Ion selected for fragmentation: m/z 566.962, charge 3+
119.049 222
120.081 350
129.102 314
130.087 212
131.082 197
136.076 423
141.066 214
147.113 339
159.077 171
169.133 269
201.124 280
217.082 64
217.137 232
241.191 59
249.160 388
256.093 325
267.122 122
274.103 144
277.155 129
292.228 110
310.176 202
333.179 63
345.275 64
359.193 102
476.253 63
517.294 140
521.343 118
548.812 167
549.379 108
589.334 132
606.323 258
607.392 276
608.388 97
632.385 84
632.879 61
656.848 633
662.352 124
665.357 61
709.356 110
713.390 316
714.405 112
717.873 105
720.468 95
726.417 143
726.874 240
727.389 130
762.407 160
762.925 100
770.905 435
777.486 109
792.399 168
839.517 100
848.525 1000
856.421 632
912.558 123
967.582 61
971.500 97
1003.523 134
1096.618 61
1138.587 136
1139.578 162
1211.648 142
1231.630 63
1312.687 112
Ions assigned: 147.11 (y1); 310.18 (y2); 839.52 (y6); 967.58 (y7); 1096.62 (y8); 548.81 (y8++); 1211.65 (y9); 606.32 (y9++); 1312.69 (y10); 656.85 (y10++); 713.39 (y11++); 770.91 (y12++); 159.08 (b2); 274.10 (b3); 129.10 (y1-H2O); 130.09 (y1-NH3); 277.16 (y4-NH3++); 141.07 (b2-H2O); 256.09 (b3-H2O); 131.08 (a2); 217.08 (internal-TD); 120.08 (imm. F); 136.08 (imm. Y)
Hits:
1. GTDLTDEQIRFLYK	99%
Formula: C76H119N19O25
Calculated monoisotopic mass: 1697.8625 Da
Matched intensity: 43%
Backbone bonds with an ion: 9 of 13
Protein: RNA-binding protein 12B (RBM12B, Q8IXT5)
Position in protein: 306-319
Precursor neutral mass: 1697.864 Da
Order not fixed by the main ion series: G1-T2, I9-L12

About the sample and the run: Sample organism: Homo sapiens. Recorded for this sample: strain: U2OS; treatment: hydroxyurea; time: 24 h; extract: His10-SUMO-2 conjugate purification (denaturing). enzyme=trypsin. Tandem mass spectra were obtained by HCD.